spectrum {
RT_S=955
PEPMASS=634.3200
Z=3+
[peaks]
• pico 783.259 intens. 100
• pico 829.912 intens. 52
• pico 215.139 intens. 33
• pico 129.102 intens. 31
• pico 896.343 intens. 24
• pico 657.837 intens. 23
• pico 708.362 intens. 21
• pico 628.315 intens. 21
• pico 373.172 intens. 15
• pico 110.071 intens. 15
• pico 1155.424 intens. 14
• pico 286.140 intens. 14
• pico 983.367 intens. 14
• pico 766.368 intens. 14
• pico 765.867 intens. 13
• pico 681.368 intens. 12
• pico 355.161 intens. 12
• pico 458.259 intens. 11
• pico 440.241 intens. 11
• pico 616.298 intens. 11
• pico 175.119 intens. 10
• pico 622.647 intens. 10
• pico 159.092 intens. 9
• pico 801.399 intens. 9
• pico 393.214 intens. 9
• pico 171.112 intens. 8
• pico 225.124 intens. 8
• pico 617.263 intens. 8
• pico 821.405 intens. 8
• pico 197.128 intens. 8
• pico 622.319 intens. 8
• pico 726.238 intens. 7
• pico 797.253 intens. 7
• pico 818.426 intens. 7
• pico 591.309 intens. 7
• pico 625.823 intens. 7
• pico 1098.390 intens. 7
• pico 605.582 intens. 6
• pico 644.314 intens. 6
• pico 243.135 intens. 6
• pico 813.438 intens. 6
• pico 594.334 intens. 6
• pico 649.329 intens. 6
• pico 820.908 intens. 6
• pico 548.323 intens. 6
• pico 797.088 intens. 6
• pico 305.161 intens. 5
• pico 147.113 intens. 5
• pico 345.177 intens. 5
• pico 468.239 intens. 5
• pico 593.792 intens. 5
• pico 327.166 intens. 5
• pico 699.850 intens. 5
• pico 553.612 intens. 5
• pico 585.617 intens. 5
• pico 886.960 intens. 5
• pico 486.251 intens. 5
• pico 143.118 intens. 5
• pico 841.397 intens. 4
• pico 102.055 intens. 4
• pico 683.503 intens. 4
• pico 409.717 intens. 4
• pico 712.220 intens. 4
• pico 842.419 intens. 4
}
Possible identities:
1. ELGWTPRQDHSSGFRK	99%
Formula: C83H125N27O25
Theoretical neutral mass: 1899.9340 Da
Intensity explained: 41%
Bonds covered: 9 of 15
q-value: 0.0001
Source protein: dTDP-glucose 4,6-dehydratase (Amuc_0209, B2UMA4)
Protein positions: 306-321
Species: Akkermansia muciniphila
Order not fixed by the main ion series: P6-D9, S12-R15
Fragment annotation:
  102.055 a1
  110.071 imm. H
  129.102 y1-H2O
  147.113 y1
  159.092 imm. W
  215.139 a2
  225.124 b2-H2O
  243.135 b2
  409.717 y7 2+
  553.612 y14 3+
  591.309 y15 3+
  594.334 y5
  628.315 parent-H2O 3+
  649.329 y11-NH3 2+
  657.837 y11 2+
  681.368 y6
  699.850 y12-NH3 2+
  708.362 y12 2+
  801.399 y13 2+
  818.426 y7
  820.908 y14-H2O 2+
  821.405 y14-NH3 2+
  829.912 y14 2+

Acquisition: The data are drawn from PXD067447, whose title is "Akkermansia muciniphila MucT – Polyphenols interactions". Material from Akkermansia muciniphila ATCC BAA-835 was analysed. Sample details: strain: MucT (ATCC BAA-835); material: cells; medium: basal medium; treatment: vehicle control; time: 21 h. For digestion, trypsin was used. Acquired on Orbitrap Exploris 480 with HCD.